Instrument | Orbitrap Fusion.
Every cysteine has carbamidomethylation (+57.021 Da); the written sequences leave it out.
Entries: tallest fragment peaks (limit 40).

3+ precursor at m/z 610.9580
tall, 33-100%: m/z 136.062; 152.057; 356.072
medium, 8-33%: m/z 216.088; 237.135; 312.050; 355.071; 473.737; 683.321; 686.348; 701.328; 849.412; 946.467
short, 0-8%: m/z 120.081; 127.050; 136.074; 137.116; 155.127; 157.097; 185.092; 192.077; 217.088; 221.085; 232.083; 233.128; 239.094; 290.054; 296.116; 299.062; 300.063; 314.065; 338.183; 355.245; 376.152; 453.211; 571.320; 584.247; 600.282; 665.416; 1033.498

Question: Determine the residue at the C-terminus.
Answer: K = lysine.

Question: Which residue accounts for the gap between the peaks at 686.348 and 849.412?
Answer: A difference of 163.064 is observed; it matches tyrosine (Y), residue mass 163.063.

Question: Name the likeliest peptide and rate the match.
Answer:
- VHTDFTPSPYDTDSLK[Label:13C(6)15N(2)] (high)

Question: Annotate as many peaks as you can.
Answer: 120.08 = imm F | 136.07 = imm Y | 137.12 = y1-H2O | 155.13 = y1 | 237.14 = b2 | 338.18 = b3 | 355.25 = y3 | 376.15 = int. PYD | 453.21 = b4 | 473.74 = y8 2+ | 571.32 = y5 | 600.28 = b5 | 683.32 = b6-H2O | 686.35 = y6 | 701.33 = b6 | 849.41 = y7 | 946.47 = y8 | 1033.50 = y9

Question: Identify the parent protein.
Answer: SAM domain-containing protein SAMSN-1 (SAMSN1, Q9NSI8), residues 170 to 185 (shared; other genes: 1).

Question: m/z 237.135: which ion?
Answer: At m/z 237.135 the ion is b2, which denotes the first 2 residues (VH), charge 1+.

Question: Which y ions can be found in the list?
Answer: y1, y3, y5, y6, y7, y8 and y9.

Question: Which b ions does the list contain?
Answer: b2, b3, b4, b5 and b6.